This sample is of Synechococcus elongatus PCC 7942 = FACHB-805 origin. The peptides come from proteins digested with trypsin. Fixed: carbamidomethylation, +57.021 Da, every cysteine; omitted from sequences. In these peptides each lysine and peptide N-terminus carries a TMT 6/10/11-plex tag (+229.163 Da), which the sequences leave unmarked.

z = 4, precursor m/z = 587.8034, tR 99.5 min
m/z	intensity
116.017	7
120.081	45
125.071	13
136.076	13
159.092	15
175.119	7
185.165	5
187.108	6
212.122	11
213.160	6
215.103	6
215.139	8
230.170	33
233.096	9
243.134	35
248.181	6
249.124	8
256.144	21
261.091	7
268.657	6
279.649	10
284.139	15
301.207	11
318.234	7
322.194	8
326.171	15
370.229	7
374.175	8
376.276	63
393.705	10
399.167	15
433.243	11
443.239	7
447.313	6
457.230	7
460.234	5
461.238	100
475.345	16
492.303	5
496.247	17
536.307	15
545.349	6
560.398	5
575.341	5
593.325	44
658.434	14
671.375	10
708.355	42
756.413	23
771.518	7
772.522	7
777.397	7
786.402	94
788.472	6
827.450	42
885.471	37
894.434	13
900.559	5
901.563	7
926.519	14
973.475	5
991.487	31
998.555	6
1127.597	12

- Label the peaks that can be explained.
  376.28 → y1 +K
536.31 → y2 +C
268.66 → y2^2
593.33 → y3 +G
708.36 → y4 +D
894.43 → y5 +W
991.49 → y6 +P
496.25 → y6^2
301.21 → b1 +A
461.24 → b2 +C
671.38 → b4 +PL
786.40 → b5 +D
885.47 → b6 +V
998.56 → b7 +L
1127.60 → b8 +E
973.48 → y6-H2O
433.24 → a2
185.17 → VL-CO internal
187.11 → DV-CO internal
213.16 → VL internal
215.10 → DV internal
215.14 → LE-CO internal
233.10 → EM-CO internal
243.13 → LE internal
256.14 → PW-CO internal
261.09 → EM internal
284.14 → PW internal
326.17 → PLD internal
374.18 → LEM internal
399.17 → PWD internal
457.23 → DVLE internal
159.09 → immonium W
230.17 → cleaved tag

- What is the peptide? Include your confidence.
  ACPLDVLEMVPWDGCK - near certain, 99%

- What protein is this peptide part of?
  Photosystem I iron-sulfur center (psaC, Q31QV2), residues 20 to 35.

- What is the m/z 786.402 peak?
  That's b5 at m/z 786.402, in other words the first 5 residues (ACPLD), charge 1+.

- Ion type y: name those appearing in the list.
  y1, y2, y3, y4, y5 and y6.